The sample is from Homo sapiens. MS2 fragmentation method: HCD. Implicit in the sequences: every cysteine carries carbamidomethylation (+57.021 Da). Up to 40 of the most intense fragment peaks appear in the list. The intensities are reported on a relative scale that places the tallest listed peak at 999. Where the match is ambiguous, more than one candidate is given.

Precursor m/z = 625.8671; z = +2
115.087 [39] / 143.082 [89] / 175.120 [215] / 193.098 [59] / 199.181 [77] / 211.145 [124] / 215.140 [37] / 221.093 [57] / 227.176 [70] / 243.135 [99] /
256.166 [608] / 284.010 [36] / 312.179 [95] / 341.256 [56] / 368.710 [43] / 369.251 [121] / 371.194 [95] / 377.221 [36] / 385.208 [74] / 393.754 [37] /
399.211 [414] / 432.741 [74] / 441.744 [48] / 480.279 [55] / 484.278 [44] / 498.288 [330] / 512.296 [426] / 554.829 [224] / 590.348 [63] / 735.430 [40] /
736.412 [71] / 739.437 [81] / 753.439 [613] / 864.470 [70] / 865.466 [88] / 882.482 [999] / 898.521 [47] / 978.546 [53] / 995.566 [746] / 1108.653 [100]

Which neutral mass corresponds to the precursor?
1249.720 Da, the result of (m/z minus 1.00728) times 2.

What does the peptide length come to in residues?
11 residues in total.

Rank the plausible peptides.
AAILEQILSHR
Estimated confidence: 99%
Could also be: none in contention

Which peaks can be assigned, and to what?
a2 115.087; b2 143.082; y1 175.120; int IL-28 199.181; int LE-28 215.140; int IL 227.176; int LE 243.135; b3 256.166; y2 312.179; a4 341.256; y6-17(2+) 368.710; b4 369.251; int LEQ 371.194; y6(2+) 377.221; y3 399.211; y7-18(2+) 432.741; y7(2+) 441.744; b5-18 480.279; int ILEQ 484.278; y4 512.296; y9(2+) 554.829; y10(2+) 590.348; y6-18 735.430; y6-17 736.412; b7 739.437; y6 753.439; y7-18 864.470; y7 882.482; y8-17 978.546; y8 995.566; y9 1108.653